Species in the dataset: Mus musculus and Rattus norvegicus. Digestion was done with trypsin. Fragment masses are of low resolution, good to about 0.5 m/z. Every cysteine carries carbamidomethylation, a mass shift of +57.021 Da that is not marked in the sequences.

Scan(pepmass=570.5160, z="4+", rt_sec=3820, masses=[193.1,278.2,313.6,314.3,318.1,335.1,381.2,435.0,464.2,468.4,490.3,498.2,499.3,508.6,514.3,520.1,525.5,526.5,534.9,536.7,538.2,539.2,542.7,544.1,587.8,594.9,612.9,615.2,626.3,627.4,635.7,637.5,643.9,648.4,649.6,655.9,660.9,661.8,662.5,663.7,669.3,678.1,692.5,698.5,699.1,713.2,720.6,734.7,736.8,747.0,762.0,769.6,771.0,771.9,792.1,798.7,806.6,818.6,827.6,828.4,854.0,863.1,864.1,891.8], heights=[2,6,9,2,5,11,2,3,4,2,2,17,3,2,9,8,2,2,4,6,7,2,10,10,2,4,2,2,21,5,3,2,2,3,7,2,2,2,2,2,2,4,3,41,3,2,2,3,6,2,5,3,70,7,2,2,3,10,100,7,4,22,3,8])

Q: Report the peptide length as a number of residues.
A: Number of residues: 19.

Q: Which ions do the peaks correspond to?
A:
827.6 → b14++
771.0 → b13++
698.5 → y17+++
863.1 → b15++
626.3 → y5
498.2 → y3
335.1 → y2
818.6 → b14-H2O++
313.6 → y5++
514.3 → b13+++
891.8 → b16++
538.2 → y4-NH3
627.4 → y5 M+1
318.1 → y2-NH3
534.9 → b9++
499.3 → y3 M+1
539.2 → y4-NH3 M+1

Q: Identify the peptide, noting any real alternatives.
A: ADFSEAYKRLDEDLAGYCR
Est. probability: 99%

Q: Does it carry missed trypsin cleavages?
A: Count: 2. Location: after K8 and R9.

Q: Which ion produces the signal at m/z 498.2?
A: Assignment for m/z 498.2: y3, i.e. the last 3 residues (YCR), charge 1+.